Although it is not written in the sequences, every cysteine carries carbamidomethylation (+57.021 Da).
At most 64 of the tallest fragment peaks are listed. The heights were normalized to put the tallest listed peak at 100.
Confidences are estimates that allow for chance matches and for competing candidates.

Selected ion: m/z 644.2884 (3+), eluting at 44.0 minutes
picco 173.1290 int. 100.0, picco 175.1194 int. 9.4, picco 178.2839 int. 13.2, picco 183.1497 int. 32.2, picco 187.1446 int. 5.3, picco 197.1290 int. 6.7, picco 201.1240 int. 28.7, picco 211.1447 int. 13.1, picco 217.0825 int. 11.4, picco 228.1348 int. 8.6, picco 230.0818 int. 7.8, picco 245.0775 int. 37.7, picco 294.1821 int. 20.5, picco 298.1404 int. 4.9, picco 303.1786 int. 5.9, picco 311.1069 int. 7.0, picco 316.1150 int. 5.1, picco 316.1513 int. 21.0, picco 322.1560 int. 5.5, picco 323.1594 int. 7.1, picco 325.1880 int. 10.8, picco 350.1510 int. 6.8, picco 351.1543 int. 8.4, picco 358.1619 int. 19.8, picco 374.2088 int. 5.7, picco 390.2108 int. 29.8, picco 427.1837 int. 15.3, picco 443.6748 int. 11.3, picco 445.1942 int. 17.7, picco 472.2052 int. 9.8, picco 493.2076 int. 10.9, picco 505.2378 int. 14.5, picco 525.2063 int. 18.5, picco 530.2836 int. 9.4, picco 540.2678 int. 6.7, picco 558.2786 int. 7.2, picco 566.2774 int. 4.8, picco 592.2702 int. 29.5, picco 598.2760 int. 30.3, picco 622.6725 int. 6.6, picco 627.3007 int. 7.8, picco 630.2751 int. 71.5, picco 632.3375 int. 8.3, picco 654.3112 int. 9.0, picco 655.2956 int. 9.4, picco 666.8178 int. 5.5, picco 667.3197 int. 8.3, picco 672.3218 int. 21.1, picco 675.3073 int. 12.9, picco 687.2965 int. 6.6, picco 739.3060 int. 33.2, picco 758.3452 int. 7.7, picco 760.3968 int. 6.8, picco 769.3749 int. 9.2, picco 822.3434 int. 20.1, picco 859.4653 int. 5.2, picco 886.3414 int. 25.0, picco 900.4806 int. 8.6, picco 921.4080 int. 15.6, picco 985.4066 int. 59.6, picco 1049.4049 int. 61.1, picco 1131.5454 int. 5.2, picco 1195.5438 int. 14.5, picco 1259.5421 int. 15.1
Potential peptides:
#1 SLDEINPIYM[Oxidation]M[Oxidation]SDSGAR	possible, 50%
#2 SLDELNPIYM[Oxidation]M[Oxidation]SDSGAR	possible, 50%
The I/L forms fit the peaks equally well.
Neutral mass: 1929.843 Da
Peak assignments for the first candidate: a2+ at 173.1290 | y1+ at 175.1194 | int PI-CO at 183.1497 | b2+ at 201.1240 | int PI at 211.1447 | int DE-CO at 217.0825 | int IN at 228.1348 | int DE at 245.0775 | b3-H2O+ at 298.1404 | y3+ at 303.1786 | int YM[Oxidation] at 311.1069 | b3+ at 316.1513 | int INP at 325.1880 | int LDE at 358.1619 | int PIY at 374.2088 | y4+ at 390.2108 | b4-H2O+ at 427.1837 | y8++ at 443.6748 | b4+ at 445.1942 | int DEIN at 472.2052 | y9-CH4SO++ at 493.2076 | y5+ at 505.2378 | y9++ at 525.2063 | a5+ at 530.2836 | b5-H2O+ at 540.2678 | b5+ at 558.2786 | y6+ at 592.2702 | y11-CH4SO++ at 598.2760 | y11++ at 630.2751 | b6-H2O+ at 654.3112 | b6-NH3+ at 655.2956 | b6+ at 672.3218 | y7-CH4SO+ at 675.3073 | y12++ at 687.2965 | y7+ at 739.3060 | b7+ at 769.3749 | y8-CH4SO+ at 822.3434 | y8+ at 886.3414 | y9-CH4SO+ at 985.4066 | y9+ at 1049.4049 | y11-CH4SO+ at 1195.5438 | y11+ at 1259.5421

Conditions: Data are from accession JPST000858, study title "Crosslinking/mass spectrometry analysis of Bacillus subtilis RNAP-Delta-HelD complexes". Sample details: organism: Bacillus subtilis; material: purified RNA polymerase complex; genotype: RNAP from helD and rpoE (delta) deletion strain; treatment: HelD added; extract: SEC-enriched crosslinked peptides; fraction: SEC fraction 8. Peptides were produced with trypsin as the protease. Instrument: Orbitrap Fusion Lumos.